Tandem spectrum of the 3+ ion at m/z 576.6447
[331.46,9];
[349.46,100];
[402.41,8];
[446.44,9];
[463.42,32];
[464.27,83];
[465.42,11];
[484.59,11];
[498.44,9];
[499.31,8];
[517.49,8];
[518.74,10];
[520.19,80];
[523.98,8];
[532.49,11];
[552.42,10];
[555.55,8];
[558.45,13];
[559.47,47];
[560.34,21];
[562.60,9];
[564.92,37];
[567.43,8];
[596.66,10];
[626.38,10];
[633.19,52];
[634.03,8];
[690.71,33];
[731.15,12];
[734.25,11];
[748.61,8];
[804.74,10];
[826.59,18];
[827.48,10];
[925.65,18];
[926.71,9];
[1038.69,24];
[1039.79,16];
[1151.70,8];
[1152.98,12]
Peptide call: GPDDLQSLVLLLDSSR - very strong, 99%
Modifications: none; Formula: C74H126N20O27; Error: +1.2 ppm; Share of listed intensity explained: 75%; Bonds covered: 9 of 15; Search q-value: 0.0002; Precursor neutral mass: 1726.912 Da; Residues the ladder does not order: G1-L5, S7-L8, S15-R16
Peaks accounted for:
| m/z | ion |
|---|---|
| 349.46 | y3 |
| 402.41 | y7^2+ |
| 446.44 | y4-18 |
| 463.42 | b9^2+ |
| 464.27 | y4 |
| 465.42 | y4 13C |
| 498.44 | b5 |
| 520.19 | b10^2+ |
| 559.47 | y5-18 |
| 560.34 | y5-18 13C |
| 567.43 | b11-18^2+ |
| 626.38 | b6 |
| 633.19 | b12^2+ |
| 690.71 | b13^2+ or y6 |
| 734.25 | b14^2+ |
| 826.59 | b8 |
| 827.48 | b8 13C |
| 925.65 | b9 |
| 926.71 | b9 13C |
| 1038.69 | b10 |
| 1039.79 | b10 13C |
| 1151.70 | b11 |

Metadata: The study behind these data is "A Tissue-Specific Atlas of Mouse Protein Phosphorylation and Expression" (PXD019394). organism=Mus musculus. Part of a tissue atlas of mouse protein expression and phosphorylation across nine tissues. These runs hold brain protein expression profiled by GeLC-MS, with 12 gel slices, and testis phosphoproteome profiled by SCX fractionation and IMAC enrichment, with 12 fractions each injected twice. Sample conditions: run type: fraction series; material: brain; extract: whole proteome, in-gel tryptic digest; fraction: 6. Digestion was done with trypsin. How were the spectra acquired? On LTQ Orbitrap, using CID. Fragment masses are of low resolution, good to about 0.5 m/z.